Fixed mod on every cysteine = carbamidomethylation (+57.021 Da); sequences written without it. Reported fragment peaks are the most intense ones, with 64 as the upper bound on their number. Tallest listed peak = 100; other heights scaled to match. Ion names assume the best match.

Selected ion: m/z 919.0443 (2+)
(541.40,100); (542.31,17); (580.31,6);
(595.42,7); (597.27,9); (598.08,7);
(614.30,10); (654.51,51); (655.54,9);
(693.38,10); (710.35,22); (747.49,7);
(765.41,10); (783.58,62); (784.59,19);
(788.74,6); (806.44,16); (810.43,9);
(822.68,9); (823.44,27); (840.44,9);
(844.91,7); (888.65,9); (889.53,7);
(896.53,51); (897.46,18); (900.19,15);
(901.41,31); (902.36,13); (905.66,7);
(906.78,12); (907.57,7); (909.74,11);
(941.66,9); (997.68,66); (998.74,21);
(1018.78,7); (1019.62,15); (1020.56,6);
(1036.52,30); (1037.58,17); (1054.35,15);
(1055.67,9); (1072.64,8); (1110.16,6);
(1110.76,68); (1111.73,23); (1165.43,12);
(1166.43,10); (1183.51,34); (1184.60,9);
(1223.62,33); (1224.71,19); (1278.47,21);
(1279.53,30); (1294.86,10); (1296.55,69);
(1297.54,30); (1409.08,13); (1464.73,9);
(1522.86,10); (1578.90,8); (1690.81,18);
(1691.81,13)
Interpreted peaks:
| m/z | ion |
|---|---|
| 541.40 | y5 |
| 654.51 | y6 |
| 783.58 | y7 |
| 896.53 | y8 |
| 997.68 | y9 |
| 1110.76 | y10 |
| 1223.62 | y11 |
| 1294.86 | y12 |
| 1409.08 | y13 |
| 1522.86 | y14 |
| 614.30 | b6 |
| 840.44 | b8 |
| 941.66 | b9 |
| 1183.51 | b11 |
| 1296.55 | b12 |
| 1464.73 | b14 |
| 1690.81 | b16 |
| 765.41 | y7-H2O |
| 597.27 | b6-NH3 |
| 710.35 | b7-NH3 |
| 823.44 | b8-NH3 |
| 1036.52 | b10-H2O |
| 542.31 | y5 13C |
| 655.54 | y6 13C |
| 784.59 | y7 13C |
| 897.46 | y8 13C |
| 998.74 | y9 13C |
| 1111.73 | y10 13C |
| 1184.60 | b11 13C |
| 1224.71 | y11 13C |
| 1297.54 | b12 13C |
| 1691.81 | b16 13C |
Best match: NSINNALLTLEIPALIK
Est. probability: 99%
Calculated monoisotopic mass: 1836.0720 Da
Error: +1.1 ppm
Matched intensity: 71%
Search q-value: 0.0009
Measured neutral mass: 1836.074 Da
Stretches of unproven order: N1-I3, P13-A14

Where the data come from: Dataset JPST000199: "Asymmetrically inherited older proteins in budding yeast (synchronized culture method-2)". Organism: Saccharomyces cerevisiae. Conditions of this sample: run type: fraction series; material: daughter cells; time: one synchronized cell cycle from virgin G1 cells; fraction: 9. Protein digestion was performed with trypsin. Recorded on LTQ Orbitrap. Low-resolution MS/MS; allow 0.5 m/z on fragment masses.